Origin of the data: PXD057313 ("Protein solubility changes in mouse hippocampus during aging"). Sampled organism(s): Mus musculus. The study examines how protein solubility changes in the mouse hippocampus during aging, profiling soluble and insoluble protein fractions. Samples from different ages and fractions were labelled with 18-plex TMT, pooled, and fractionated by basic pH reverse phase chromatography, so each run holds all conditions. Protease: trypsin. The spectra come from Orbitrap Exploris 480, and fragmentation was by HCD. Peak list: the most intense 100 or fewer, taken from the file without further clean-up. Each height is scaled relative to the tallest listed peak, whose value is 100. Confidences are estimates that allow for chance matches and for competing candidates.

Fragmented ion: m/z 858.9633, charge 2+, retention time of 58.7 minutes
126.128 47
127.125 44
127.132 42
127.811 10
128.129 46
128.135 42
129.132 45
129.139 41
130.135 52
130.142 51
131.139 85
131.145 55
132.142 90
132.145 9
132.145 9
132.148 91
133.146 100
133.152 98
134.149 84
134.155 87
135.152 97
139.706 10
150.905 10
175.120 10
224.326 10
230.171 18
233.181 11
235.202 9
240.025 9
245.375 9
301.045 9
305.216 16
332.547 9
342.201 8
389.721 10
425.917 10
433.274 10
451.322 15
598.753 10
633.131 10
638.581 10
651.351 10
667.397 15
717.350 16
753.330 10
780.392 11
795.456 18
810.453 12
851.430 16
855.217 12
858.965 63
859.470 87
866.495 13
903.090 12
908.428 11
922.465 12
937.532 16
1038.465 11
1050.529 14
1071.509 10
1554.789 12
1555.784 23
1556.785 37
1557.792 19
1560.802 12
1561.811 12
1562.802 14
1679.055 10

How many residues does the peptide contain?
It has 11 residues.

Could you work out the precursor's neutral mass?
1715.912 Da, calculated as (m/z − 1.00728) × 2.

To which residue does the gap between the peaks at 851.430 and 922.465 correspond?
gap=71.035; residue=alanine (A); residue mass=71.037

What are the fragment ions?
| m/z | ion |
|---|---|
| 451.322 | y1 +K[TMTpro] |
| 667.397 | y3 +TD |
| 795.456 | y4 +Q |
| 866.495 | y5 +A |
| 937.532 | y6 +A |
| 651.351 | b4 |
| 780.392 | b5 +E |
| 851.430 | b6 +A |
| 922.465 | b7 +A |
| 1050.529 | b8 +Q |
| 858.965 | prec^2 |
| 305.216 | whole tag |
| 126.128 | reporter ion |
| 127.125 | reporter ion |
| 127.132 | reporter ion |
| 128.129 | reporter ion |
| 128.135 | reporter ion |
| 129.132 | reporter ion |
| 129.139 | reporter ion |
| 130.135 | reporter ion |
| 130.142 | reporter ion |
| 131.139 | reporter ion |
| 131.145 | reporter ion |
| 132.142 | reporter ion |
| 132.145 | reporter ion |
| 132.145 | reporter ion |
| 132.148 | reporter ion |
| 133.146 | reporter ion |
| 133.152 | reporter ion |
| 134.149 | reporter ion |
| 134.155 | reporter ion |
| 135.152 | reporter ion |
| 859.470 | prec^2 isotope |

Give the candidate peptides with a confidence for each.
[TMTpro]-GGMTEAAQTDK[TMTpro] (99%)

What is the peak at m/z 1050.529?
The signal at m/z 1050.529 corresponds to b8, namely the first 8 residues (GGMTEAAQ), charge 1+.